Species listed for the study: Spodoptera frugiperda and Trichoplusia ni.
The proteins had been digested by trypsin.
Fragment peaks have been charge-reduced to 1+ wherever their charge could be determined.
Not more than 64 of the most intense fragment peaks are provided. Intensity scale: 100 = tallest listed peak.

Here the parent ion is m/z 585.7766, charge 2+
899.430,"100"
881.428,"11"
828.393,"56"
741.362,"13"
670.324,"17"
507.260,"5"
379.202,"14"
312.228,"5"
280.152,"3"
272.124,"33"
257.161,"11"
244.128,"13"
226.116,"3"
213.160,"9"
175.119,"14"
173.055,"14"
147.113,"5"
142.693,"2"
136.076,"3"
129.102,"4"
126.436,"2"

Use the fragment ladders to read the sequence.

The precursor appears at m/z 585.7766 with charge 2+; its neutral mass is 1169.539 Da.

Series: y; read from: C-terminus; start: water plus a proton (19.018):
y1 147.113: +128.095 = K
y3 379.202: +232.089 = a gap (could be M + T, in either order)
y4 507.260: +128.058 = Q
y5 670.324: +163.064 = Y
y6 741.362: +71.038 = A
y7 828.393: +87.031 = S
y8 899.430: +71.037 = A
Final y -> MH+: 271.12 = a gap (could be D + R, in either order)

Series: b; read from: N-terminus; start: a proton (1.007):
b2 173.055: +172.048 = a gap (could be D + G, in either order)
b3 272.124: +99.069 = V

Combined: [172.048]VASAYQ[232.089]K. These steps give only the mass of each gap.

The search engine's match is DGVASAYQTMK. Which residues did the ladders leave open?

The gap of 172.048 is DG, calculated 172.048.
The gap of 232.089 is TM, calculated 232.088.
Calculated mass 1169.539 Da; observed 1169.539 Da.

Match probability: 99%
Marked peaks:
899.430: y8
828.393: y7
272.124: b3
670.324: y5
379.202: y3
173.055: b2
741.362: y6
244.128: a3
881.428: y8-H2O
507.260: y4
147.113: y1
129.102: y1-H2O
136.076: imm(Y)